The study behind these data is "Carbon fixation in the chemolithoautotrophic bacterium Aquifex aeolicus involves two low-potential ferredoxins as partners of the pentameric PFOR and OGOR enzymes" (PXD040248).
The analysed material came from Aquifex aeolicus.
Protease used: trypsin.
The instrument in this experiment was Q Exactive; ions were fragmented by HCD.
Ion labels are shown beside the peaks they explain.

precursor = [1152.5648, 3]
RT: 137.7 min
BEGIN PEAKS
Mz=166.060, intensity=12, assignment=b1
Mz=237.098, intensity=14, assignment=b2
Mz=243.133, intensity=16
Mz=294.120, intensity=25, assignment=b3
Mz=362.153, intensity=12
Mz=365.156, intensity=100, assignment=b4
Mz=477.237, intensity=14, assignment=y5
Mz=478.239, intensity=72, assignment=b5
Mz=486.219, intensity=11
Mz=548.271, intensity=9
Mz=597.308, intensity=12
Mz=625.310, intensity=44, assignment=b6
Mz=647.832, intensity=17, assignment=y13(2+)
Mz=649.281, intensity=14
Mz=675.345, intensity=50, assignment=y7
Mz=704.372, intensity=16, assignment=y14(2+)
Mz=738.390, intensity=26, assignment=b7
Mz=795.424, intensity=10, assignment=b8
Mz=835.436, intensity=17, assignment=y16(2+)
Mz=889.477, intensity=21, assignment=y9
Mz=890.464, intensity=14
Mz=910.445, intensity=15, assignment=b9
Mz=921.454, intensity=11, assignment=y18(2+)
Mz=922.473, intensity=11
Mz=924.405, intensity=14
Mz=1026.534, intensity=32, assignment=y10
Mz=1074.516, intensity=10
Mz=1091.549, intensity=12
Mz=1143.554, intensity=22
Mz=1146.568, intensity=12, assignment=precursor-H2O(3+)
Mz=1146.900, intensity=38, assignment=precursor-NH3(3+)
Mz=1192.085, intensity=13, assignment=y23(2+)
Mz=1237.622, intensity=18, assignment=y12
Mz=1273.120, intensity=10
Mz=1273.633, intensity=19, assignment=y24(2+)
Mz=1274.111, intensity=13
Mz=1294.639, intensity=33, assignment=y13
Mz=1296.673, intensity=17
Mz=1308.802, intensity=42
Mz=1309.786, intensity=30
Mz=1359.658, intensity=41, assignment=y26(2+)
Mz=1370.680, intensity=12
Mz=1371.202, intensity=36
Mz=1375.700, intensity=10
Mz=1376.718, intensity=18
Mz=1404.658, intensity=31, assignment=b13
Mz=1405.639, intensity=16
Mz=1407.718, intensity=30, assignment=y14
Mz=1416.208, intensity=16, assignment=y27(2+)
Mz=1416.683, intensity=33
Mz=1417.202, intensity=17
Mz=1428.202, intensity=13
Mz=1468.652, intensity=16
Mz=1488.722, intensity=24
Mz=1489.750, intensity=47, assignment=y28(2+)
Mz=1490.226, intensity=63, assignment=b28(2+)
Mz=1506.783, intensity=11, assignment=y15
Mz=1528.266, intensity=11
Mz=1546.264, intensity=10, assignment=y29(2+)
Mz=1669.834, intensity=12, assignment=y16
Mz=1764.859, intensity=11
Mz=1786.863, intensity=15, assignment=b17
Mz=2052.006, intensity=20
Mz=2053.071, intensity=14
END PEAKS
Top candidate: (fo)-HAGAIFLGDYTTEPLGDYVLGPNHTLPTGGSTR (fairly high, 85%); else another sequence or form (very low, 15%)
Mods: formylation on the N-terminus; Elemental formula: C154H231N41O50; Calculated monoisotopic mass: 3454.6793 Da; Error: -2.0 ppm; Matched intensity: 63%; Cleavages seen: 21 of 32; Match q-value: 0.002; Organism: Aquifex aeolicus; Order not shown by the fragments: T11-E13, P14-L15, G16-D17, P22-N23, T25-L26, P27-T28, G29-R33